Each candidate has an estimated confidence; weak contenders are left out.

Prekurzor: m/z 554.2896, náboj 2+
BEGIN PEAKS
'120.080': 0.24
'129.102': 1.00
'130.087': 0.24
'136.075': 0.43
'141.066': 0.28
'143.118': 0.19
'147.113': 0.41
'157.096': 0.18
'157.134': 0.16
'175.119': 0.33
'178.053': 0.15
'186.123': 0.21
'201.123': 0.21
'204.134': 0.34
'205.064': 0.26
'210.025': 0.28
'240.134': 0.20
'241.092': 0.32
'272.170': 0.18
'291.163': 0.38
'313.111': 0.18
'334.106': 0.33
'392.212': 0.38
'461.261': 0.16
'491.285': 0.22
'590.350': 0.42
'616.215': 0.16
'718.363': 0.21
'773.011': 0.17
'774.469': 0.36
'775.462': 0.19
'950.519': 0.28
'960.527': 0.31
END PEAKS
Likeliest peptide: M[Oxidation]GEAIVVTSGK, 0.99
Elemental formula: C46H82N12O17S; Explained intensity: 55%; Residues whose order the peaks leave open: A4-I5
Marked peaks:
BEGIN PEAKS
'120.080': 0.24 = n/a
'129.102': 1.00 = y1-H2O
'130.087': 0.24 = y1-NH3
'136.075': 0.43 = n/a
'141.066': 0.28 = b2-CH4SO
'143.118': 0.19 = n/a
'147.113': 0.41 = y1
'157.096': 0.18 = n/a
'157.134': 0.16 = n/a
'175.119': 0.33 = n/a
'178.053': 0.15 = n/a
'186.123': 0.21 = y2-H2O
'201.123': 0.21 = n/a
'204.134': 0.34 = y2
'205.064': 0.26 = b2
'210.025': 0.28 = n/a
'240.134': 0.20 = n/a
'241.092': 0.32 = n/a
'272.170': 0.18 = n/a
'291.163': 0.38 = y3
'313.111': 0.18 = n/a
'334.106': 0.33 = b3
'392.212': 0.38 = y4
'461.261': 0.16 = n/a
'491.285': 0.22 = y5
'590.350': 0.42 = y6
'616.215': 0.16 = n/a
'718.363': 0.21 = n/a
'773.011': 0.17 = n/a
'774.469': 0.36 = y8
'775.462': 0.19 = n/a
'950.519': 0.28 = n/a
'960.527': 0.31 = y10
END PEAKS

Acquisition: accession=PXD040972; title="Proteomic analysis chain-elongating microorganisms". Sample details: organism: Clostridium kluyveri-dominated enrichment culture; material: cell pellet; medium: mineral medium. Digestion protease: trypsin. Note that the data were acquired on Q Exactive with HCD fragmentation.